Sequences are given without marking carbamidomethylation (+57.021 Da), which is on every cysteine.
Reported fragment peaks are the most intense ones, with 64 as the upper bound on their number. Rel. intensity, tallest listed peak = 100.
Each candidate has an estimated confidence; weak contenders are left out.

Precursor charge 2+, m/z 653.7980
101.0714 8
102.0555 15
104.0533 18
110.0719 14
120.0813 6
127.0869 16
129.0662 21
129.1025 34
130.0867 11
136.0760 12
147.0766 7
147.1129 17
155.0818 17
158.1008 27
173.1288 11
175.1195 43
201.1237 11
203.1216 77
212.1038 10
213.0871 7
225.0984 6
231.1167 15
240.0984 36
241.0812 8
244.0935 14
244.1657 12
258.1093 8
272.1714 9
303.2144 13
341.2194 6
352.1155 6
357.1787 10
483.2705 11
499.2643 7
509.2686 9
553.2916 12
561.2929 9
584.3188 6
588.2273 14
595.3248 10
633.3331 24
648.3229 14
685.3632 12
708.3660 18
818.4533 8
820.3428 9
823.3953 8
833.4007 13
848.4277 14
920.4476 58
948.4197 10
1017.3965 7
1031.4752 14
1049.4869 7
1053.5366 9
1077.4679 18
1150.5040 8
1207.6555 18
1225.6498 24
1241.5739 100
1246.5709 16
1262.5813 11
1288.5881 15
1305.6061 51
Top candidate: EQEPDFEEKR, 99%
Theoretical neutral mass: 1305.5837 Da
Share of listed intensity explained: 23%
Bonds covered: 7 of 9
Protein: Zinc finger CCCH domain-containing protein 18 (ZC3H18, Q86VM9)
Position in protein: 320-329
Protein's organism: Homo sapiens
Residues the ladder does not order: E1-Q2
Labelled peaks: 920.4476 is y7 | 175.1195 is y1 | 240.0984 is b2-H2O | 708.3660 is y5 | 102.0555 is a1 | 1031.4752 is y8-H2O | 303.2144 is y2 | 561.2929 is y4 | 101.0714 is immonium Q | 258.1093 is b2 | 823.3953 is y6 | 241.0812 is b2-NH3 | 1049.4869 is y8 | 120.0813 is immonium F

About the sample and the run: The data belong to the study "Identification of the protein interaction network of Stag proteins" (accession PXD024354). Sample organism: Homo sapiens. Proteins were subjected to digestion with trypsin. The data come from Q Exactive. Fragment peaks have been charge-reduced to 1+ wherever their charge could be determined.